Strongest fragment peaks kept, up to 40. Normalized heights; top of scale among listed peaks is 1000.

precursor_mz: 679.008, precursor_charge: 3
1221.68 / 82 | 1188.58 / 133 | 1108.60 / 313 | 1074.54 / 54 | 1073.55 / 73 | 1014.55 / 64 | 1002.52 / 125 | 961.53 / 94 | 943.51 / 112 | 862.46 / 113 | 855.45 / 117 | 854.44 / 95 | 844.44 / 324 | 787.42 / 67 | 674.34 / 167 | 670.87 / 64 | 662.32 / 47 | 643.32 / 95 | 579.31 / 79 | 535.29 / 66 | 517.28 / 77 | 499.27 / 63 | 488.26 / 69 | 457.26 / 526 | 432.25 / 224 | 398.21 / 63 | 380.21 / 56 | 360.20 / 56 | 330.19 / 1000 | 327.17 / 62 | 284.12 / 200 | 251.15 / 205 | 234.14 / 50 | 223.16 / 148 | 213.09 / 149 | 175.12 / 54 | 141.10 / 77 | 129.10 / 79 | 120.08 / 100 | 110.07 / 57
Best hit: MSFITDPTGAAVGLWQANR (near certain, 99%)
Modified residues: none
Molecular formula: C90H139N25O27S
Monoisotopic mass: 2033.9993 Da
Share of listed intensity explained: 20%
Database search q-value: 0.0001
Observed mass: 2034.002 Da
Annotated peaks:
y1: 175.12
y3: 360.20
y4: 488.26
y5: 674.34
y6: 787.42
y7: 844.44
y8: 943.51
y9: 1014.55
y9-NH3++: 499.27
internal PTGA: 327.17
F immonium: 120.08

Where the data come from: Origin (species): Mycobacterium tuberculosis H37Rv. The sample was digested using trypsin. Instrument for these spectra: Orbitrap Eclipse.